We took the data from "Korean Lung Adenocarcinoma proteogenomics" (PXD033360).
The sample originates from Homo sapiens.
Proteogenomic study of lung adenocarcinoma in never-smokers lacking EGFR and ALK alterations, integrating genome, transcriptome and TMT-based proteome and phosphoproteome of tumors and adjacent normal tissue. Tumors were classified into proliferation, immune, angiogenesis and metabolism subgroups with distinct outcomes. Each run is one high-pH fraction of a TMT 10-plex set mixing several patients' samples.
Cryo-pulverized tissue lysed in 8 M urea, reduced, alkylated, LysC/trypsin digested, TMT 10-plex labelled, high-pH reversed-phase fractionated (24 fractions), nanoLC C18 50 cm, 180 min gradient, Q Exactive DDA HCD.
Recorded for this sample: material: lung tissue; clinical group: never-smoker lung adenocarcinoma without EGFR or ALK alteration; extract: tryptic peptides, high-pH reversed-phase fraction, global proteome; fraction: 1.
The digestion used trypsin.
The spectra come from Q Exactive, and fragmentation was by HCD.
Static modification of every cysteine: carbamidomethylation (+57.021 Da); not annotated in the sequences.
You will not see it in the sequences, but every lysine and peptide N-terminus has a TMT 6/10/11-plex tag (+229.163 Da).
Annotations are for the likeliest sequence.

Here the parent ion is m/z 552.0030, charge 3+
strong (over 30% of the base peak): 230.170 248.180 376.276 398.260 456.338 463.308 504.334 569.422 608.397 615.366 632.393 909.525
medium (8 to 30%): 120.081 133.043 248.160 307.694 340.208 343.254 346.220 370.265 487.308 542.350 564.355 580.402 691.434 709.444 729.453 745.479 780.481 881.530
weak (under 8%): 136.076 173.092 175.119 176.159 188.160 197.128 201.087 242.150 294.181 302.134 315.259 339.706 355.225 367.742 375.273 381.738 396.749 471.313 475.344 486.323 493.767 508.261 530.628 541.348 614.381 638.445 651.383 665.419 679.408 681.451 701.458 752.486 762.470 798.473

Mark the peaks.
| m/z | ion |
|---|---|
| 376.276 | y1 |
| 230.170 | tag ion |
| 398.260 | b2 |
| 504.334 | y2 |
| 909.525 | b7 |
| 608.397 | b4 |
| 615.366 | y3-NH3 |
| 632.393 | y3 |
| 691.434 | b5-H2O |
| 709.444 | b5 |
| 780.481 | b6 |
| 487.308 | y2-NH3 |
| 881.530 | a7 |
| 370.265 | a2 |
| 580.402 | a4 |
| 745.479 | y4 |
| 201.087 | int. AE |
| 173.092 | int. TA |
| 752.486 | a6 |
| 614.381 | y3-H2O |
| 486.323 | y2-H2O |
| 762.470 | b6-H2O |
| 242.150 | int. IQ |
| 302.134 | int. TAE |
| 681.451 | a5 |

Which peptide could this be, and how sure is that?
PAPLTAEIQQK
Match confidence: 0.99

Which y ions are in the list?
y1, y2, y3 and y4.

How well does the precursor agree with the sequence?
Calculated m/z 552.0028 implies an error of +0.3 ppm.

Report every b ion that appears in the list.
b2, b4, b5, b6 and b7.